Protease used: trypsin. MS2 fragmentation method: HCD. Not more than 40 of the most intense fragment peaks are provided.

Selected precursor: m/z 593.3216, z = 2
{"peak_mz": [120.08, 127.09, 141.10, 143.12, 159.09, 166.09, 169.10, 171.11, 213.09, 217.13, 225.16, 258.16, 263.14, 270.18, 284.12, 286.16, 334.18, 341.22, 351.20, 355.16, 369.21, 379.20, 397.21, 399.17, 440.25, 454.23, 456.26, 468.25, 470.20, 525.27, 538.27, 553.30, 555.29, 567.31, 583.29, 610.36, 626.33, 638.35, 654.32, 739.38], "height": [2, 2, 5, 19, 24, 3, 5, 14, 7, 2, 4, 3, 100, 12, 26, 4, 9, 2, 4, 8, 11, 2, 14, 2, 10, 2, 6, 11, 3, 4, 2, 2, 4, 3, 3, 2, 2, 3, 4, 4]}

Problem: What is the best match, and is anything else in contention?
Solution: GIVWPDAIAPF
Confidence in the match: very high
Competing matches: -

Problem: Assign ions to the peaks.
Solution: 120.08 imm F, 141.10 int(AP-CO), 143.12 a2, 159.09 imm W, 166.09 y1, 169.10 int(AP), 171.11 b2, 213.09 int(PD), 258.16 int(VW-CO), 263.14 y2, 270.18 b3, 284.12 int(PDA), 286.16 int(VW), 334.18 y3, 397.21 int(PDAI), 399.17 int(WPD), 456.26 b4, 468.25 int(PDAIA), 470.20 int(WPDA), 739.38 b7

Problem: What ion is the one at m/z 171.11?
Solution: For m/z 171.11, the assignment is b2: the first 2 residues (GI), charge 1+.